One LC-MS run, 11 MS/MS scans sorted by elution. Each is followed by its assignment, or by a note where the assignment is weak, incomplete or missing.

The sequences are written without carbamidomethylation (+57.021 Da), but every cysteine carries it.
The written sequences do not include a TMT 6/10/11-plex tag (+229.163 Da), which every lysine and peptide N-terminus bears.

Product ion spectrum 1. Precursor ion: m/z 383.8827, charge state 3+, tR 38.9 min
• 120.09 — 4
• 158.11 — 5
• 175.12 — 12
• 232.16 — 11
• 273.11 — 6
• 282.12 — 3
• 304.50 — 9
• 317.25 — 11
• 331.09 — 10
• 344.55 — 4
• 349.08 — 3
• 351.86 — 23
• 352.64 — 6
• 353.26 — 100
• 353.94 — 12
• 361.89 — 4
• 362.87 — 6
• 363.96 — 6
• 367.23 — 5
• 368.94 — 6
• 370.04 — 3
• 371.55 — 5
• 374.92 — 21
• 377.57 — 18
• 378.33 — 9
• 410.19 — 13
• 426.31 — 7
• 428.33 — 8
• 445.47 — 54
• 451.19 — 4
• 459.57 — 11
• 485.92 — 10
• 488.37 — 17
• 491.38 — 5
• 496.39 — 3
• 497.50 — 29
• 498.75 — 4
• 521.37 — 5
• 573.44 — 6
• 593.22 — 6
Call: RGFDNVGR (confidence 0.99)
Formula: C46[13C]4H81N16[15N]O14
Explained intensity: 50%
Observed mass: 1148.626 Da
Order taken from the database: R1-D4
Assigned peaks:
y1 175.12
y2 232.16
y3 331.09
y4 445.47
b4++ 353.26
b5++ 410.19
b6++ 459.57
b7++ 488.37
y1-NH3 158.11
b2-NH3 426.31
immonium F 120.09

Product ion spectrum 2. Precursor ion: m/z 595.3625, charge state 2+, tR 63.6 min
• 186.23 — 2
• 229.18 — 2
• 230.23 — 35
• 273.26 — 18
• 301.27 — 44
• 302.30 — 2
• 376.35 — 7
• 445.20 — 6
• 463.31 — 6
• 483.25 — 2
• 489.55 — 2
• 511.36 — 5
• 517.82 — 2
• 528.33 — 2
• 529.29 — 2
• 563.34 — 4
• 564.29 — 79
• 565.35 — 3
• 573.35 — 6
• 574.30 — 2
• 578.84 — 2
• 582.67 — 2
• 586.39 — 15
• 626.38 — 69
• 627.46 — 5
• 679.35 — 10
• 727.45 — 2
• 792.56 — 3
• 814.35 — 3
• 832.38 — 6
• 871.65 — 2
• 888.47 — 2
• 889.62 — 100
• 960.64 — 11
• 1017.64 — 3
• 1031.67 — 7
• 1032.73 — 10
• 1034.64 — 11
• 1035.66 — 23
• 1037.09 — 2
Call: APIDTSK (confidence 0.99)
Formula: C47[13C]8H94N10[15N]2O16
Explained intensity: 72%
Observed mass: 1188.710 Da
Order taken from the database: none
Assigned peaks:
y1 376.35
y2 463.31
y3 564.29
y4 679.35
y5 792.56
y6 889.62
b1 301.27
b3 511.36
b4 626.38
b5 727.45
b6 814.35
a1 273.26
a3 483.25
precursor-H2O++ 586.39
y3 13C 565.35
b4 13C 627.46

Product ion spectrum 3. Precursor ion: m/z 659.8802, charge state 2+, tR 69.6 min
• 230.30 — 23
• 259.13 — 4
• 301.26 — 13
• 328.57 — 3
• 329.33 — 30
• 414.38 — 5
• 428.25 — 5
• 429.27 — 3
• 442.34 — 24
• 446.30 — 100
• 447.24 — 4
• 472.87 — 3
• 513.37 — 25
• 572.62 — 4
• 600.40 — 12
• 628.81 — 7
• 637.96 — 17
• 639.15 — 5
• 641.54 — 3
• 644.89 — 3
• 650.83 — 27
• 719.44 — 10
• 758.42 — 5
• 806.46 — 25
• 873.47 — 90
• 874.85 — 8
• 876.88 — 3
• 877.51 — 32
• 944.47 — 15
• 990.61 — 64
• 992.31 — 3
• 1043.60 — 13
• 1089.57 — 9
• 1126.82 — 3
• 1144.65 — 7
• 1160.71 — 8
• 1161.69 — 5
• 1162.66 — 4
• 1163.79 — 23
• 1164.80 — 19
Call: VLASGTDAVTR (confidence 0.99)
Formula: C53[13C]4H100N15[15N]O19
Explained intensity: 76%
Observed mass: 1317.746 Da
Order taken from the database: G5-T6
Assigned peaks:
y4 446.30
y7 719.44
y8 806.46
y9 877.51
y10 990.61
b1 329.33
b2 442.34
b3 513.37
b4 600.40
b6 758.42
b7 873.47
b8 944.47
b9 1043.60
b10 1144.65
y2-NH3 259.13
y4-H2O 428.25
a1 301.26
a2 414.38
precursor-H2O++ 650.83
y4 13C 447.24

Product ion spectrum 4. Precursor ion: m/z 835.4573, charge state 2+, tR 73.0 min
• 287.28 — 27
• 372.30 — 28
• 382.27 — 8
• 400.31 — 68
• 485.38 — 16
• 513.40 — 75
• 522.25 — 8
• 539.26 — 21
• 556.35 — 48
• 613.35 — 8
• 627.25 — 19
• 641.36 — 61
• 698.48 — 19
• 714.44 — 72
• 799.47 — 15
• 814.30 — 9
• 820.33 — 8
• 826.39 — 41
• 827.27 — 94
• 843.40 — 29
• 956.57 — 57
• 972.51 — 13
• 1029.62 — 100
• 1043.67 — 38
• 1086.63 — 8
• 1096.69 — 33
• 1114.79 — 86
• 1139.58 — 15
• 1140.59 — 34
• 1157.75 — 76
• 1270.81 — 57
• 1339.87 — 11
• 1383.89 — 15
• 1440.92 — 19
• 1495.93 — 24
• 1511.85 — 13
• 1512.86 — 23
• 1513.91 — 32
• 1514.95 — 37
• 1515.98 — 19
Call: GLIQGEESAPQGVR (confidence 0.99)
Formula: C68[13C]4H121N20[15N]O24
Explained intensity: 79%
Observed mass: 1668.900 Da
Order taken from the database: P10-Q11, G12-V13
Assigned peaks:
y5 556.35
y6 627.25
y7 714.44
y8 843.40
y9 972.51
y10 1029.62
y11 1157.75
y12 1270.81
y13 1383.89
b1 287.28
b2 400.31
b3 513.40
b4 641.36
b5 698.48
b7 956.57
b8 1043.67
b9 1114.79
b11 1339.87
b13 1495.93
y5-NH3 539.26
y11-H2O 1139.58
b2-H2O 382.27
b9-H2O 1096.69
a2 372.30
a3 485.38
a4 613.35
a6 799.47
a9 1086.63
precursor-H2O++ 826.39

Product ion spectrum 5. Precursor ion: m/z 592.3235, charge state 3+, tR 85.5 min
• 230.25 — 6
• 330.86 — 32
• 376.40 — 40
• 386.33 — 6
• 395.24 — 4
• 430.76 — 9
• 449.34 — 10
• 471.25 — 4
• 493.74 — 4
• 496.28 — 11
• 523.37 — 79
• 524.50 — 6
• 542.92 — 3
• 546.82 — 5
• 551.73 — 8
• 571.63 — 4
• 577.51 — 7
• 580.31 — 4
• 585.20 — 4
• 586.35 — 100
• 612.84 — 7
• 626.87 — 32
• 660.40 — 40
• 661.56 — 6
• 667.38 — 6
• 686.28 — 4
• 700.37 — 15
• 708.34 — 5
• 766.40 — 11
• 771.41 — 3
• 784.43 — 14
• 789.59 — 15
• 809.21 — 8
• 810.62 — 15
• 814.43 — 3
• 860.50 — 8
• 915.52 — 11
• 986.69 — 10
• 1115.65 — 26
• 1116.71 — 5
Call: LQDPTMAEHFK (confidence 0.99)
Formula: C74[13C]8H129N17[15N]2O22S
Explained intensity: 68%
Observed mass: 1773.949 Da
Order taken from the database: L1-Q2, D3-P4
Assigned peaks:
y1 376.40
y2 523.37
y3 660.40
y3++ 330.86
y4 789.59
y4++ 395.24
y5 860.50
y5++ 430.76
y6++ 496.28
y7++ 546.82
b2 471.25
b5 784.43
b6 915.52
b7 986.69
b7++ 493.74
b8 1115.65
b9++ 626.87
b10++ 700.37
y4-H2O 771.41
b5-H2O 766.40
b6-H2O++ 449.34
y2 13C 524.50
y3 13C 661.56
b8 13C 1116.71

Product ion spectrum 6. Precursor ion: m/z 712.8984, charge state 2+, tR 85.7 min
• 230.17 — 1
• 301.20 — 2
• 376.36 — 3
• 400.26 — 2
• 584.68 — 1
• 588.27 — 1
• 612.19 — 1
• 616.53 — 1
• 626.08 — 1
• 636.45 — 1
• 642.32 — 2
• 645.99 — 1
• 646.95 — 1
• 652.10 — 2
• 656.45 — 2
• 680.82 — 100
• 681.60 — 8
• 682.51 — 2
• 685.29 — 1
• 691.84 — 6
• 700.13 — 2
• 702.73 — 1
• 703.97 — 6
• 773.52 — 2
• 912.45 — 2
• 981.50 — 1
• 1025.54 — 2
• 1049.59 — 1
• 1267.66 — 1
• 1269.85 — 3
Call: AVLEMM(+15.99)EK (confidence 0.70) or AVLEM(+15.99)MEK (confidence 0.20)
The site of the modification is ambiguous.
Observed mass: 1423.782 Da
Assigned peaks, assuming the first:
y1 376.36
b1 301.20
b2 400.26
b4 642.32
precursor-H2O++ 703.97

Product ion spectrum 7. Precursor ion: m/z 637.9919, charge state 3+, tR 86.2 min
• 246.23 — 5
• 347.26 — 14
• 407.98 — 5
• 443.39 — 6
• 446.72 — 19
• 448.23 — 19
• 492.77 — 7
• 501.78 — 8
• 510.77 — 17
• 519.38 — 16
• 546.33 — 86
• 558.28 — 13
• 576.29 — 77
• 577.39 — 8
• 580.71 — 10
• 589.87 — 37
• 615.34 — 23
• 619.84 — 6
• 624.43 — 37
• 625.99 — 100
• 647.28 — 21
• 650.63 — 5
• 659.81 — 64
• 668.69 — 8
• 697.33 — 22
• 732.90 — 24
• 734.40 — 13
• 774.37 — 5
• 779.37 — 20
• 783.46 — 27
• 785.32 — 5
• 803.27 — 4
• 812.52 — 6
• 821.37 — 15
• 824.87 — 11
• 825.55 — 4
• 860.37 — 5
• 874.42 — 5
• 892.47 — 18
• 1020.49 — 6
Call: DFTGELQASSAGATTAR (confidence 0.99)
Formula: C77[13C]4H131N22[15N]O30
Explained intensity: 69%
Observed mass: 1910.954 Da
Order taken from the database: D1-E5, A16-R17
Assigned peaks:
y2 246.23
y3 347.26
y4 448.23
y5 519.38
y6 576.29
y7 647.28
y8 734.40
y9 821.37
y10++ 446.72
y11++ 510.77
b5 779.37
b8++ 546.33
b9++ 589.87
b11++ 668.69
b12++ 697.33
b13++ 732.90
b14++ 783.46
y11-H2O++ 501.78
b9-H2O++ 580.71
b10-H2O++ 624.43
b14-H2O++ 774.37
b15-H2O++ 824.87
b16-H2O++ 860.37
y6-H2O or y12-H2O++ 558.28
y10 or b6 892.47
y6 13C 577.39

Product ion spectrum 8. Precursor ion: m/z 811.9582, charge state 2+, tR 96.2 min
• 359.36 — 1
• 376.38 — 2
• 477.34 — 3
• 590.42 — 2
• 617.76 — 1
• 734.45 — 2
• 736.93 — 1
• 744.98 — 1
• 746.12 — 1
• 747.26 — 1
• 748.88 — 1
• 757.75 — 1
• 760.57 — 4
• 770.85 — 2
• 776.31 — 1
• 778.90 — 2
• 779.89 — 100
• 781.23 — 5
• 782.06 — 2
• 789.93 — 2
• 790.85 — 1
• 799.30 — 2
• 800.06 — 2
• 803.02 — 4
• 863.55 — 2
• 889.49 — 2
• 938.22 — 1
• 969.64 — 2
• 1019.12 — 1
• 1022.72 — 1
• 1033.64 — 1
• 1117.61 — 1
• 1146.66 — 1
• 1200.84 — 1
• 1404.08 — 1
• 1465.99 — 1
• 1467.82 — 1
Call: EM(+15.99)VEEGLITK (confidence 0.90)
Formula: C65[13C]8H125N13[15N]2O23S
Explained intensity: 11%
Observed mass: 1621.902 Da
Order taken from the database: E1-E4, G6-L7, T9-K10
Assigned peaks:
y2 477.34
y3 590.42
y5 760.57
y6 889.49
b5 863.55
precursor-H2O++ 803.02

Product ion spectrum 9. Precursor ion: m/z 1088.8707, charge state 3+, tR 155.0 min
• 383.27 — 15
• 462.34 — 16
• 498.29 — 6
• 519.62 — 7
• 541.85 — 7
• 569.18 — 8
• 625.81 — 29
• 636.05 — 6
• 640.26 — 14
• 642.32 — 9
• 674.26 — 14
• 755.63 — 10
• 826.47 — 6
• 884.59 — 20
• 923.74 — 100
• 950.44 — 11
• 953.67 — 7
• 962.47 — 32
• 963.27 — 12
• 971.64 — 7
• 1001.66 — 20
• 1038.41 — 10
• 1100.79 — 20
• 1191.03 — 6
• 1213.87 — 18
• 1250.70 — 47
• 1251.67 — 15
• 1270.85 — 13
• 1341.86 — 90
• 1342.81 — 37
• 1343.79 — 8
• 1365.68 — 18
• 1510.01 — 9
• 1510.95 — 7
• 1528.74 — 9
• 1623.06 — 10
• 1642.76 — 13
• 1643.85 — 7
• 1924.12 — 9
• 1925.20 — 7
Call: LLGELESELGAPAINYDPDDPWAADHAR (confidence 0.99)
Formula: C142[13C]4H219N36[15N]O48
Explained intensity: 89%
Observed mass: 3263.590 Da
Order taken from the database: L1-L5, P12-A13, P18-D19, H26-R28
Assigned peaks:
y3 383.27
y4 498.29
y5 569.18
y6 640.26
y7 826.47
y8 923.74
y8++ 462.34
y9 1038.41
y11 1250.70
y11++ 625.81
y12 1365.68
y13 1528.74
y14 1642.76
y17 1924.12
y17++ 962.47
y22++ 1191.03
b5 755.63
b6 884.59
b7 971.64
b8 1100.79
b9 1213.87
b10 1270.85
b11 1341.86
b13 1510.01
b14 1623.06
b16++ 950.44
y17+++ or b4 642.32
y11 13C 1251.67
b11 13C 1342.81
b13 13C 1510.95
y14 13C 1643.85
y17 13C 1925.20

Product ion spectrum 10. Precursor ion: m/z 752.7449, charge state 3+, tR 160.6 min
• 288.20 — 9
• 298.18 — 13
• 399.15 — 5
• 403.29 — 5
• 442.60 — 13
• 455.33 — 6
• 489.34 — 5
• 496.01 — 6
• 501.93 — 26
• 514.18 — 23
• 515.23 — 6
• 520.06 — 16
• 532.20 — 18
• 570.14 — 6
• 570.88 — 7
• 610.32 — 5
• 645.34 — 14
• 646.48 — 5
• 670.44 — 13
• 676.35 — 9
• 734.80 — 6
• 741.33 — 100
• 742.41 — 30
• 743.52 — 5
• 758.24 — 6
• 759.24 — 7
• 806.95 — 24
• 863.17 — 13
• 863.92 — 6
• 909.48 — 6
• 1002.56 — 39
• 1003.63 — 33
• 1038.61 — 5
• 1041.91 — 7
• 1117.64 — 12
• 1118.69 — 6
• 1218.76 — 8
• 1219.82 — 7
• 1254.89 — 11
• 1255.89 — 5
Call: VLPMAPAETDPFLLEDLR (confidence 0.99)
Formula: C100[13C]4H167N22[15N]O30S
Explained intensity: 70%
Observed mass: 2255.213 Da
Order taken from the database: V1-M4, P6-A7, F12-L13, L17-R18
Assigned peaks:
y2 288.20
y3 403.29
y4 532.20
y5 645.34
y8 1002.56
y8++ 501.93
y9 1117.64
y10 1218.76
b4 670.44
b5 741.33
b7 909.48
b8 1038.61
b8++ 520.06
b10 1254.89
b11++ 676.35
b14++ 863.17
y4-H2O 514.18
y5 13C 646.48
b5 13C 742.41
y9 13C 1118.69
y10 13C 1219.82
b10 13C 1255.89

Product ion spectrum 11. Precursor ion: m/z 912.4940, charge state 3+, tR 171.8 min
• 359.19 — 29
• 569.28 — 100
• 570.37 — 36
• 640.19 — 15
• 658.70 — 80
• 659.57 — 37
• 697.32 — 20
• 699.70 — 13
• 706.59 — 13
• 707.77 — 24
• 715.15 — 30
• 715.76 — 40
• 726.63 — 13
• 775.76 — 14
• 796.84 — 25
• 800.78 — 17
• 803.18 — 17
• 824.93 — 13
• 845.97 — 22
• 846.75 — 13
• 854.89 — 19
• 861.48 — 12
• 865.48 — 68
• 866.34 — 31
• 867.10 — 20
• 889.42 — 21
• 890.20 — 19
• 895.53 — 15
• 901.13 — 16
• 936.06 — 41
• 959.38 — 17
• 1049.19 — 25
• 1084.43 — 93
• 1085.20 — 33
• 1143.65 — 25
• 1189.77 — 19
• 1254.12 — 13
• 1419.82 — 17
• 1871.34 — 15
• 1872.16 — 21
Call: ATLCTILTNVLYDYPAGAPLSPR (confidence 0.90)
Formula: C121[13C]4H200N29[15N]O36S
Explained intensity: 53%
Observed mass: 2734.460 Da
Order taken from the database: A1-I6, L7-V10, P15-A16, G17-A18, P19-L20, S21-R23
Assigned peaks:
y3 359.19
y5 569.28
y7 697.32
y9 865.48
y11 1143.65
y13 1419.82
b6 889.42
b11++ 715.76
b12++ 796.84
b13++ 854.89
b14++ 936.06
b18++ 1084.43
b11-H2O++ 706.59
a6 861.48
y5 13C 570.37
y9 13C 866.34

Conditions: The sample is from Paratrimastix pyriformis. The sample was digested using trypsin. Fragmentation: CID; instrument: Orbitrap Fusion. Expect fragment mass errors of up to 0.5 m/z.